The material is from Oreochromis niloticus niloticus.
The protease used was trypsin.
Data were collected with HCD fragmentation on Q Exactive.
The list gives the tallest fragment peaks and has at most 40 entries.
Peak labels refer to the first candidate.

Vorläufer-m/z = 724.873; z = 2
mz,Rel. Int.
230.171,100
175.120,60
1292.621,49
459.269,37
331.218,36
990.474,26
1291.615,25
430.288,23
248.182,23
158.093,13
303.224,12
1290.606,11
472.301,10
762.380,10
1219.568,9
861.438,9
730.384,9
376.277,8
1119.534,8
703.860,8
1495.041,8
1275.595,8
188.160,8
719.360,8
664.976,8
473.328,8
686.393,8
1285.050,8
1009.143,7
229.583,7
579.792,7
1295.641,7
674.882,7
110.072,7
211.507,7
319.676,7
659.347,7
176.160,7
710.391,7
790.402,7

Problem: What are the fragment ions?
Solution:
| m/z | ion |
|---|---|
| 175.12 | y1 |
| 459.27 | y4 |
| 659.35 | y6 |
| 730.38 | y7 |
| 331.22 | b1 |
| 430.29 | b2 |
| 719.36 | b4 |
| 790.40 | b5 |
| 861.44 | b6 |
| 990.47 | b7 |
| 158.09 | y1-NH3 |
| 303.22 | a1 |
| 230.17 | intact tag |

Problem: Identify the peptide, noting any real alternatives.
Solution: (tmt)-TVC(cam)EAAEQGVR (prob. 99%)

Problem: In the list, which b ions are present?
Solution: b1, b2, b4, b5, b6 and b7.

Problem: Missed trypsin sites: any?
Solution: No missed cleavages.

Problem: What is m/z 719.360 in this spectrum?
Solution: The ion b4 gives the peak at m/z 719.360; it corresponds to the first 4 residues (TVCE), charge 1+.